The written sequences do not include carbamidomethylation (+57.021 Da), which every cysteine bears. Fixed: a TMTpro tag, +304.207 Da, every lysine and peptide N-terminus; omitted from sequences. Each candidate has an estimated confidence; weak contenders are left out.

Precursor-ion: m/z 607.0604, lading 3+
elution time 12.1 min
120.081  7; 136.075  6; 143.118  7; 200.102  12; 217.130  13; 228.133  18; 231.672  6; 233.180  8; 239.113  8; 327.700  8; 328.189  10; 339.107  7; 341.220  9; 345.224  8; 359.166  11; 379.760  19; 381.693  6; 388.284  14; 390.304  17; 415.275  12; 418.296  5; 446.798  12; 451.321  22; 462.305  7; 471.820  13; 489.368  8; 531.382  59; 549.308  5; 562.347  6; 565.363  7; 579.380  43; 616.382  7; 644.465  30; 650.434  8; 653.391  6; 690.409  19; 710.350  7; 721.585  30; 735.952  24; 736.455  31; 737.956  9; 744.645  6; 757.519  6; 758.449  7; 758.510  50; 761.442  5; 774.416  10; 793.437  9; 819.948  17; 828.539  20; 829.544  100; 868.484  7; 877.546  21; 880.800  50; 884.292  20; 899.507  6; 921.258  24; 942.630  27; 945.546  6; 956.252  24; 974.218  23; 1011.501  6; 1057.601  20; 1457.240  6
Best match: IILNALVAQQK (0.99)
PTMs: only the fixed ones | Molecular formula: C71[13C]14H149N17[15N]4O21 | Cleavages seen: 8 of 10 | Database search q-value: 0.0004 | Protein: Acyl-CoA:lysophosphatidylglycerol acyltransferase 1 (LPGAT1, Q92604) | Residues: 220-230 | Neutral mass: 1818.159 Da | Residues the ladder does not order: V7-Q9
Assigned peaks: y1 at 451.321; y2 at 579.380; y5 at 877.546; b1 at 418.296; b2 at 531.382; b3 at 644.465; b4 at 758.510; b5 at 829.544; b6 at 942.630; y2-NH3 at 562.347; y3-NH3 at 690.409; y4-NH3 at 761.442; a1 at 390.304; int(ILN) at 341.220

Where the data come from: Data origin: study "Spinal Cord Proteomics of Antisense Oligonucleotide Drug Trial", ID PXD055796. The specimen is from Homo sapiens. Post-mortem spinal cord tissue from C9orf72 ALS patients treated with the antisense oligonucleotide BIIB078, untreated C9orf72 ALS cases and controls was profiled by global proteomics to assess target engagement and proteome changes. Samples were TMT-multiplexed in two batches, each fractionated offline by high-pH reversed-phase chromatography. Protease used: trypsin. The peptide ions were fragmented by HCD; the mass spectrometer was Orbitrap Astral.